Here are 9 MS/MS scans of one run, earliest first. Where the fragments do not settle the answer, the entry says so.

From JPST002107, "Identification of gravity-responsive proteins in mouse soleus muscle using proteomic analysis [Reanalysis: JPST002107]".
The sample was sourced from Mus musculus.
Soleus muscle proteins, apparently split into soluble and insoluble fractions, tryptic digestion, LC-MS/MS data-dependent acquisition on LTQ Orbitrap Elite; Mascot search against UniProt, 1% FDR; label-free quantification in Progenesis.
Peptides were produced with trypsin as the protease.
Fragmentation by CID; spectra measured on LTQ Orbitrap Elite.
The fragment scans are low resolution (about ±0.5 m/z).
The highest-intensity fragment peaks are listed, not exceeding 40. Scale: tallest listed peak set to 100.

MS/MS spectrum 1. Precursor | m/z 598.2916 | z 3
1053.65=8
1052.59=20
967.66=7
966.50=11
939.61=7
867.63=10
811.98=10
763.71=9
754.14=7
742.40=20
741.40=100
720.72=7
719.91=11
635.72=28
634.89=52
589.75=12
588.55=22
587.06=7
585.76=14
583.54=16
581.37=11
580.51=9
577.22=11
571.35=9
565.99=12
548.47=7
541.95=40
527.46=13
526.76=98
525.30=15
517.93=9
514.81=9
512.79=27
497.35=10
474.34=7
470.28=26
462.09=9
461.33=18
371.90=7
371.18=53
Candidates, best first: no reliable match

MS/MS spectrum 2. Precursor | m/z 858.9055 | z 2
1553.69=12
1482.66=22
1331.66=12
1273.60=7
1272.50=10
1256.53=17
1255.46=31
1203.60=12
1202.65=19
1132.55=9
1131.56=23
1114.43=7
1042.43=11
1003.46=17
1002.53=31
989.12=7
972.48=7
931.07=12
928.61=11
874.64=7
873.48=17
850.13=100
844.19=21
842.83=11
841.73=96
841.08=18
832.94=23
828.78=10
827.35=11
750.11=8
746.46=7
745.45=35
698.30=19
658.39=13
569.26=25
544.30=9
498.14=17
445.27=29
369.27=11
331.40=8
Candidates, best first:
  QAE(+57.02)EAEEQSNVNLAK: 45%
  (+57.02)-QAEEAEEQSNVNLAK: 10%
Fragment ions (first sequence): y(3) at 331.40; b(3)-NH3 at 369.27; y(4) at 445.27; b(4)-NH3 at 498.14; y(5) at 544.30; b(5)-NH3 at 569.26; y(6) at 658.39; b(6)-NH3 at 698.30; y(7) at 745.45; y(7) iso1 at 746.46; b(7)-NH3 at 827.35; precursor-H2O^2 at 850.13; y(8) at 873.48; y(8) iso1 at 874.64; b(8) at 972.48; y(9) at 1002.53; y(9) iso1 at 1003.46; b(9)-NH3 at 1042.43; y(10)-NH3 at 1114.43; y(10) at 1131.56; y(10) iso1 at 1132.55; y(11) at 1202.65; y(11) iso1 at 1203.60; b(11)-NH3 at 1255.46; b(11)-NH3 iso1 at 1256.53; b(11) at 1272.50; b(11) iso1 at 1273.60; y(12) at 1331.66; b(13)-NH3 at 1482.66; b(14)-NH3 at 1553.69

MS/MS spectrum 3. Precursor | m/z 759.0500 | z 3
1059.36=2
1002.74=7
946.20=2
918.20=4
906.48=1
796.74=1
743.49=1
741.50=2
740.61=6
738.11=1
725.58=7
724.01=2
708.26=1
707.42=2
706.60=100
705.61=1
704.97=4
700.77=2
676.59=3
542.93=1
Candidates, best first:
  TGP(+15.99)P(+15.99)GPSGIAGPP(+15.99)GP(+15.99)P(+15.99)GAAGKEGIR: 25%
  TGP(+15.99)P(+15.99)GPSGIAGP(+15.99)P(+15.99)GPP(+15.99)GAAGKEGIR: 5%
Fragment ions (first sequence): y(14)^2 at 676.59; y(15)^2 at 704.97; y(23)^3 at 706.60; y(24)^3 at 725.58; y(16)^2 at 740.61; y(22)^2 at 1002.74; y(23)^2 at 1059.36

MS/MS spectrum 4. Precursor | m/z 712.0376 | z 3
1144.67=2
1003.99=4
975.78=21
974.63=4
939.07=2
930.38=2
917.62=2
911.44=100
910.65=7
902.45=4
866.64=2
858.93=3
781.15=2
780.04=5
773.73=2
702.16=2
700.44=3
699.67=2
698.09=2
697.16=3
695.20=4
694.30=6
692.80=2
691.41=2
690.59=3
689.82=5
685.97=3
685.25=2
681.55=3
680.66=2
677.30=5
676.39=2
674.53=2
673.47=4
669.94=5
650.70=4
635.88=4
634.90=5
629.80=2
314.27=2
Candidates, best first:
  KK(+57.02)PLNIDYMGEDQLREK: 15%
  (+57.02)-KKPLNIDYMGEDQLREK: 10%
  K(+57.02)KPLNIDYMGEDQLREK: 10%
Fragment ions (first sequence): b(2) at 314.27; y(10)^2 at 634.90; y(5) at 673.47; y(5) iso1 at 674.53; b(7) at 866.64; y(15)^2 at 911.44; y(8) at 974.63

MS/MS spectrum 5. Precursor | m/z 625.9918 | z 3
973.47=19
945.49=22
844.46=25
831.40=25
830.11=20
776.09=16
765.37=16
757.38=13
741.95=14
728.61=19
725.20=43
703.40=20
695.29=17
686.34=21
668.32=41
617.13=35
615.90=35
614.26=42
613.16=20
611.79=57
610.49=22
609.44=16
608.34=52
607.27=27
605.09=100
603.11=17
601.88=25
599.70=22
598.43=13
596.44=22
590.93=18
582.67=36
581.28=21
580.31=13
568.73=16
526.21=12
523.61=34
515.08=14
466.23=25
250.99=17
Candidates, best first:
  KK(+57.02)ALSSMGANYSSYLAK: 10%
  K(+57.02)KALSSMGANYSSYLAK: 10%
  (+57.02)-KKALSSMGANYSSYLAK: 10%
Fragment ions (first sequence): b(9)^2 at 466.23; b(10)^2 at 523.61; y(5) at 581.28; b(11)^2 at 605.09; y(6) at 668.32; b(15)^2 at 830.11; y(7) at 831.40; y(8) at 945.49

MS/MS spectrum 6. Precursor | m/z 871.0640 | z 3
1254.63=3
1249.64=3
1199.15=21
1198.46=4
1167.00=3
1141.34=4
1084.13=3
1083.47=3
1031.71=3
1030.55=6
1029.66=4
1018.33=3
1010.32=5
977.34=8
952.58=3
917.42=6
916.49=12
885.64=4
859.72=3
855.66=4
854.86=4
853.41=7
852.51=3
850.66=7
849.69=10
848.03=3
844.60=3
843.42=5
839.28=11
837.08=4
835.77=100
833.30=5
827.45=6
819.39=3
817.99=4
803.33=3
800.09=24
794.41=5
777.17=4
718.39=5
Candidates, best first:
  ITDDM(+15.99)DQVELKEFNPNEQSWR via the M+1 peak: 50%
  ITDDM(+15.99)DQVELKEFN(+0.98)PNEQSWR: 20%
  ITDDM(+15.99)DQVELKEFNPN(+0.98)EQSWR: 10%
Fragment ions (first sequence): y(6) at 819.39; y(13)^2 or b(14)-H2O^2 at 839.28; b(14)^2 at 848.03; y(7) at 916.49; y(15)^2 at 952.58; y(8) at 1030.55; y(8) iso1 at 1031.71

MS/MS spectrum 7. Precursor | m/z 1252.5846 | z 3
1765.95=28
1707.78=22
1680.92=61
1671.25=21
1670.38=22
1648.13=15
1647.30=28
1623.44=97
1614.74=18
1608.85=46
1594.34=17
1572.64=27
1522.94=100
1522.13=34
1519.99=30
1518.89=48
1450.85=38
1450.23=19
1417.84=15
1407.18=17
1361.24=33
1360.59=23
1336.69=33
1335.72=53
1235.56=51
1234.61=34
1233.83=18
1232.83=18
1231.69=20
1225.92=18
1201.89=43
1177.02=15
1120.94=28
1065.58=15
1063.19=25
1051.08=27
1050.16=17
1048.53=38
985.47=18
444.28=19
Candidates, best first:
  QPAVDGGSPILGYFIDKC(+57.02)EVGTDTWSQC(+57.02)NDTPVK via the M+1 peak: 75%
Fragment ions: y(4) at 444.28; y(9) at 1048.53; y(18)^2 at 1063.19; y(19)^2 or y(30)^3 at 1120.94; y(20)^2 at 1177.02; b(23)-H2O^2 at 1201.89; y(10) at 1234.61; y(11) at 1335.72; y(11) iso1 at 1336.69; y(23)^2 at 1360.59; y(12) at 1450.85; y(26)^2 at 1522.13; y(28)^2 at 1594.34; y(14) at 1608.85; b(30)-H2O^2 at 1647.30; y(15) at 1707.78

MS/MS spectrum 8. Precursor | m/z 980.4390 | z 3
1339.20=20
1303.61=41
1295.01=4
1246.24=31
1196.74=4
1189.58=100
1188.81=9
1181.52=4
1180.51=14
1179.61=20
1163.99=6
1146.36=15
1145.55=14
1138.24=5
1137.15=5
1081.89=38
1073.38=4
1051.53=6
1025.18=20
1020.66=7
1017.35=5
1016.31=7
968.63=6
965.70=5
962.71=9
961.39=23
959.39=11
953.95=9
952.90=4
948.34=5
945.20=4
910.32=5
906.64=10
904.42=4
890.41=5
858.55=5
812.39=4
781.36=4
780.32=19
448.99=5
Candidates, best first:
  M(+15.99)DADLSQLQ(+0.98)TEVEEAVQEC(+57.02)RNAEEK: 40%
  M(+15.99)DADLSQLQTEVEEAVQ(+0.98)EC(+57.02)RNAEEK: 20%
  M(+15.99)DADLSQLQTEVEEAVQEC(+57.02)RN(+0.98)AEEK: 10%
  M(+15.99)DADLSQ(+0.98)LQTEVEEAVQEC(+57.02)RNAEEK: 5%
Fragment ions (first sequence): b(8) at 890.41; y(7) at 906.64; y(16)^2 at 961.39; y(18)^2 at 1081.89; y(19)-H2O^2 at 1137.15; y(19)^2 at 1146.36; y(20)^2 at 1189.58; y(21)^2 at 1246.24; y(22)^2 at 1303.61; y(23)^2 at 1339.20

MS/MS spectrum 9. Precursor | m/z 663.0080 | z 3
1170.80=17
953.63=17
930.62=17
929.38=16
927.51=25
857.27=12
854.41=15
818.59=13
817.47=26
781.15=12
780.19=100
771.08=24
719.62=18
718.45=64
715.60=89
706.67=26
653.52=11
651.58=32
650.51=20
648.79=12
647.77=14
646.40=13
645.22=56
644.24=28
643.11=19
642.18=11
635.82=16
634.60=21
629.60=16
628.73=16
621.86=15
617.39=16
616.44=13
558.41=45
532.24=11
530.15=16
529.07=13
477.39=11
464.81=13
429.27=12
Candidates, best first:
  MVVLEDELQNISPEELK via the M+1 peak: 30%
  SGKKIHHYSMPWGSGVSK via the M+1 peak: 15%
Fragment ions (first sequence): y(9)^2 or b(9)^2 at 529.07; b(11)^2 at 643.11; y(11)^2 at 650.51; b(8) or y(8) at 929.38